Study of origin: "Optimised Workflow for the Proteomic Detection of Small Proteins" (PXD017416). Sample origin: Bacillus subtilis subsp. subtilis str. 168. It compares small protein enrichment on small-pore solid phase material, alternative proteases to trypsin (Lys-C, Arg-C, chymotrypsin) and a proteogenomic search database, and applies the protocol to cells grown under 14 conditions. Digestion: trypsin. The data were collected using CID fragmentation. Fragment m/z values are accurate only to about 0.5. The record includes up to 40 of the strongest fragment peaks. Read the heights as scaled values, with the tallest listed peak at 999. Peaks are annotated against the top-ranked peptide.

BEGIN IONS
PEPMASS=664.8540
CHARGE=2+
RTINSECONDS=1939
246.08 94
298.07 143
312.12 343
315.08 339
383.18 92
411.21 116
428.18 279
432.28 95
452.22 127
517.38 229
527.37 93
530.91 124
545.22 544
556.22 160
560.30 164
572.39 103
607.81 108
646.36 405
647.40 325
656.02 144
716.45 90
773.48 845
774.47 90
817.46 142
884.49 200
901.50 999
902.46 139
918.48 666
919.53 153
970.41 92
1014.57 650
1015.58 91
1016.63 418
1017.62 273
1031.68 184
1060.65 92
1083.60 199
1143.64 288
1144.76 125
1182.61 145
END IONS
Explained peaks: 246.08 is y2 +VK, 716.45 is y6, 773.48 is y7 +G, 901.50 is y8 +Q, 1014.57 is y9 +I, 1143.64 is y10 +E, 572.39 is y10 2+, 607.81 is y11 2+ +A, 315.08 is b3 +NAE, 428.18 is b4 +I, 556.22 is b5 +Q, 970.41 is b9, 1083.60 is b10 +I, 1182.61 is b11 +V, 884.49 is y8-NH3, 298.07 is b3-NH3, 411.21 is b4-NH3, 656.02 is precursor-H2O 2+, 774.47 is y7 M+1, 902.46 is y8 M+1, 1015.58 is y9 M+1, 1144.76 is y10 M+1
Match: NAEIQGDELIVK
Conf.: confident
Molecular formula: C57H97N15O21 | Monoisotopic mass: 1327.6983 Da | Mass error: -3.7 ppm | Matched intensity: 55% | Backbone bonds with an ion: 9 of 11 | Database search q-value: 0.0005 | Protein match: Dihydrolipoyllysine-residue succinyltransferase component of 2-oxoglutarate dehydrogenase complex (odhB, P16263)